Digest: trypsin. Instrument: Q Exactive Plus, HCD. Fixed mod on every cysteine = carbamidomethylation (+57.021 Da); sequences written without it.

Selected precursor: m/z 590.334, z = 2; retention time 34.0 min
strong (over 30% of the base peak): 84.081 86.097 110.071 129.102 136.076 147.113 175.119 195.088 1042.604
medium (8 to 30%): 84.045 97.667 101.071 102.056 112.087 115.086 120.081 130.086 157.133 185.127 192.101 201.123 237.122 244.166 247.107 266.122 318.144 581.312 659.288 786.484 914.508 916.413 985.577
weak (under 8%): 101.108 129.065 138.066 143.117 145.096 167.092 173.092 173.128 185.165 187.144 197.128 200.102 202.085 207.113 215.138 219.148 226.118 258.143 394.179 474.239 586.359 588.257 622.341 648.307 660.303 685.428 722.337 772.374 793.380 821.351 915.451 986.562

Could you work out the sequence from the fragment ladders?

Neutral mass 1178.653 Da (precursor m/z 590.334, 2+).

y-ion ladder, read starting at the C-terminus, from H2O plus a proton (19.018):
y1 175.119: +156.101 = R
y ion 586.359: +411.240 = a gap of unknown composition
y ion 685.428: +99.069 = V
y ion 786.484: +101.056 = T
y ion 985.577: +199.093 = possibly A + Q
y ion 1042.604: +57.027 = G
Intact peptide (MH+) less the final y ion: 137.06 = H

Here is the b series, read from the N-terminus and starting from a proton (1.007):
b2 195.088: +194.081 = possibly G + H
b3 266.122: +71.034 = A
b4 394.179: +128.057 = Q
b ion 793.380: +399.201 = a gap of unknown composition
Delta (MH+ - H2O - last b): 368.27 = a gap of unknown composition

Given the precursor mass, the b ion at 793.380 and the y ion at 586.359 break bonds that are 199.07 apart: a gap of unknown composition
Given the precursor mass, the b ion at 793.380 and the y ion at 175.119 break bonds that are 212.17 apart: possibly L/I + V

Partial sequence: HGAQTV[gap 199.07][gap 212.17]R.

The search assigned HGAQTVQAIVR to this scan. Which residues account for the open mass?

QA weighs 199.096, for the gap of 199.07.
IV weighs 212.152, for the gap of 212.17.
The whole peptide comes to 1178.652 Da, against 1178.653 measured.

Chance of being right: 0.99
Interpreted peaks: 84.045 immonium Q-NH3, 86.097 immonium L/I, 101.071 immonium Q, 110.071 immonium H, 112.087 immonium R-NH3, 167.092 a2, 175.119 y1, 195.088 b2, 266.122 b3, 394.179 b4, 586.359 y5, 685.428 y6, 786.484 y7, 793.380 b8, 985.577 y9, 1042.604 y10